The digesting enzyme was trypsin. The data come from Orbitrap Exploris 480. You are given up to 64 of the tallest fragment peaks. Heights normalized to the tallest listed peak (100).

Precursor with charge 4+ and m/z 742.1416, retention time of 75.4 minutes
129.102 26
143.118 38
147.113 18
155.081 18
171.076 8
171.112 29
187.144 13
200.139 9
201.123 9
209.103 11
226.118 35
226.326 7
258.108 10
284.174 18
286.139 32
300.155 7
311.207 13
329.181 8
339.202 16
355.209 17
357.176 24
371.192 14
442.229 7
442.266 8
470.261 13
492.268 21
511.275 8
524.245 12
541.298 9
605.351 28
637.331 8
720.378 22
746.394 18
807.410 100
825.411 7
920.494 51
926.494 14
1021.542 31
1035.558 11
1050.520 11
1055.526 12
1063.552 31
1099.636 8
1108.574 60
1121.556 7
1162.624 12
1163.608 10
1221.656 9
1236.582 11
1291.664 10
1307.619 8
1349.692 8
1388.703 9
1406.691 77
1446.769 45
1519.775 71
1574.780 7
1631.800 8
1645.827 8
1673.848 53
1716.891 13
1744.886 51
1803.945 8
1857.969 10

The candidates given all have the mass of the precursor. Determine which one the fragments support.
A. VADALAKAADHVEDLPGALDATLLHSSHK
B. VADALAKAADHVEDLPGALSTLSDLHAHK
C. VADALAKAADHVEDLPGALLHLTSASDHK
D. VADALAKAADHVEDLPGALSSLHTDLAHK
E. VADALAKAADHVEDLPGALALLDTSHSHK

B
Looking at matched b and y ions, we get 21 for A, 27 for B, 21 for C, 24 for D and 22 for E.

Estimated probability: 99%
Assigned peaks: y7 807.410, b14 1406.691, b15 1519.775, y10 1108.574, b17 1673.848, b18 1744.886, y8 920.494, y14 1446.769, a2 143.118, internal-PGA 226.118, b3 286.139, b11 1063.552, y9 1021.542, b2 171.112, y5 605.351, y1-H2O 129.102, b4 357.176, y6 720.378, y4 492.268, y2 284.174, internal-PG 155.081, y1 147.113, y3 355.209, internal-LPGA 339.202, b10 926.494, internal-ADAL 371.192, a18 1716.891, b5 470.261, b12 1162.624, internal-HA 209.103, a11 1035.558, internal-ADA 258.108, b19 1857.969, b13 1291.664, y11 1221.656, internal-AK 200.139, b6 541.298, internal-LS 201.123, y9 2+ 511.275, a5 442.266, a4 329.181, b13-H2O 2+ 637.331, internal-DAL 300.155